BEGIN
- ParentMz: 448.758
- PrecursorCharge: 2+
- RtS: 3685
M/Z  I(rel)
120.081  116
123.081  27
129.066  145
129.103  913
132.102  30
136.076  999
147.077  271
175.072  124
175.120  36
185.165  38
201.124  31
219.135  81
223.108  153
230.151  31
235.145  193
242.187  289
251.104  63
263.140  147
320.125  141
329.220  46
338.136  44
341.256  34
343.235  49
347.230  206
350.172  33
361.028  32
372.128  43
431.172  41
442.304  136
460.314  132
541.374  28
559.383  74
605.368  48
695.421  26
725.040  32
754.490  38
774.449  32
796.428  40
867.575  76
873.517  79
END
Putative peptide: SSYVLKTV
Confidence in the match: 99%
Alternatives: none
Molecular formula: C41H69N9O13 | Monoisotopic mass: 895.5015 Da | Bond coverage: 5 of 7 | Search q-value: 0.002 | Source protein: Inositol 1,4,5-trisphosphate receptor-interacting protein-like 2 (ITPRIPL2, Q3MIP1) | Organism: Homo sapiens
Peak assignments: y(2) = 219.135 | y(3) = 347.230 | y(4) = 460.314 | y(5) = 559.383 | b(2) = 175.072 | b(3) = 338.136 | y(2)-H2O = 201.124 | y(3)-H2O = 329.220 | y(4)-H2O = 442.304 | y(5)-H2O = 541.374 | b(3)-H2O = 320.125 | a(2) = 147.077 | SY-CO internal = 223.108 | KT internal = 230.151 | YV-CO internal = 235.145 | LK internal = 242.187 | SY internal = 251.104 | YV internal = 263.140 | VLK internal = 341.256 | LKT internal = 343.235 | SYV internal = 350.172 | imm Y = 136.076

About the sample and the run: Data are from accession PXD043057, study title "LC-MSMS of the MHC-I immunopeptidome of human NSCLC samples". The sample analysed here came from Homo sapiens. The sample: material: lung tumor tissue; clinical group: non-small cell lung carcinoma; extract: MHC class I immunoprecipitation (W6/32), eluted peptides. No protease step here; the peptides were measured undigested. The measurements were made on orbitrap.